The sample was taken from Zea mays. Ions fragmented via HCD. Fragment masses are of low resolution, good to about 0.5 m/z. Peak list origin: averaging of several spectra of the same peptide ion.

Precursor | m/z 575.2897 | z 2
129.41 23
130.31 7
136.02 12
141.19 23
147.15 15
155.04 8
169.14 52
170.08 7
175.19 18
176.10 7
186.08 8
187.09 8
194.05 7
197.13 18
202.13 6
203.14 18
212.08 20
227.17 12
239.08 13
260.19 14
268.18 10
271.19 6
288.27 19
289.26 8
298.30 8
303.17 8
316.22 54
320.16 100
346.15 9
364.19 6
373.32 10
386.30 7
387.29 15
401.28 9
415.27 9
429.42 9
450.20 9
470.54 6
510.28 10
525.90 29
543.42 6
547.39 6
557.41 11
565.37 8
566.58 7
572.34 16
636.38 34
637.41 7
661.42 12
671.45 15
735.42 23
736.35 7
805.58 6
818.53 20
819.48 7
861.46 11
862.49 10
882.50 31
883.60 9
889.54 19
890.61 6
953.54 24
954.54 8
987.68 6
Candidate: VPAFVADM(ox)QR 0.99
Modifications: oxidation on M8
Theoretical neutral mass: 1148.5648 Da
Bonds covered: 9 of 9
Residues the ladder does not order: none
Annotation: 175.19 = y1; 303.17 = y2; 450.20 = y3; 565.37 = y4; 636.38 = y5; 735.42 = y6; 882.50 = y7; 953.54 = y8; 525.90 = y9++; 197.13 = b2; 268.18 = b3; 415.27 = b4; 547.39 = y4-H2O; 169.14 = a2; 387.29 = a4; 557.41 = a6; 637.41 = y5 13C; 736.35 = y6 13C; 883.60 = y7 13C; 954.54 = y8 13C